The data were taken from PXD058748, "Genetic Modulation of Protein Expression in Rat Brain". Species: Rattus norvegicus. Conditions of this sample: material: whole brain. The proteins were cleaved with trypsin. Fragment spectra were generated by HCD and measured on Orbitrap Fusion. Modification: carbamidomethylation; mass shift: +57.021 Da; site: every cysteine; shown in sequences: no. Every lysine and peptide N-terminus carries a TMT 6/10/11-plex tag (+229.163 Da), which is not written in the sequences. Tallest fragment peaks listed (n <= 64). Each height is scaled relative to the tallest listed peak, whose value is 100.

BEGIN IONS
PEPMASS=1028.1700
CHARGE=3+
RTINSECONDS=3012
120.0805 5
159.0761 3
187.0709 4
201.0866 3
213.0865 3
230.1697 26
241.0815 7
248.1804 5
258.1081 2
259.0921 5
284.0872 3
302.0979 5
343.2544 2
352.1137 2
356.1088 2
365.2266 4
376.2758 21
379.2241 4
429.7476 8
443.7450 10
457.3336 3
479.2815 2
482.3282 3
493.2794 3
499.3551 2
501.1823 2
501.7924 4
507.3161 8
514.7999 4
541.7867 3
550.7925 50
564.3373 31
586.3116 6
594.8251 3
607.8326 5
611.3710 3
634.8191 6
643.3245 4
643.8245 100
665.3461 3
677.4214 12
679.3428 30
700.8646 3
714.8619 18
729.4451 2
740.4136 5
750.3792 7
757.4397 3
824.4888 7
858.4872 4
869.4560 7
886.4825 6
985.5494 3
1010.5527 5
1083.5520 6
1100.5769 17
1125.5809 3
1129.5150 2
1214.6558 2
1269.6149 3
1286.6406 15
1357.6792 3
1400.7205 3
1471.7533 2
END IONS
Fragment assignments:
643.8245 b9^2
550.7925 b7^2
564.3373 y3
679.3428 b10^2
230.1697 whole tag
376.2758 y1
714.8619 b11^2
1100.5769 b7
1286.6406 b9
677.4214 y4
443.7450 b5^2
507.3161 y2
869.4560 b5-17
241.0815 int(EE-18)
824.4888 y5
750.3792 b12^2
586.3116 b8^2
1083.5520 b7-17
634.8191 b9-18^2
886.4825 b5
302.0979 int(DAD)
740.4136 b4-17
1010.5527 y7
120.0805 immonium F
259.0921 int(EE)
187.0709 int(DA)
858.4872 a5
379.2241 b4^2
201.0866 int(AE)
1357.6792 b10
1269.6149 b9-17
493.2794 b6^2
541.7867 b7-18^2
757.4397 b4
611.3710 b3-17
482.3282 b2-17
159.0761 int(DA-28)
1125.5809 y8
985.5494 b6
343.2544 b1
729.4451 a4
258.1081 int(ADA)
499.3551 b2
Best candidate: LREEEVDADAAAAEEEDGEFLGMK
Match confidence: confident, 99%
Lower-ranked matches: none
Precursor error: +0.9 ppm; Share of listed intensity explained: 87%; Cleavages seen: 18 of 23; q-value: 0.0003; Precursor neutral mass: 3081.488 Da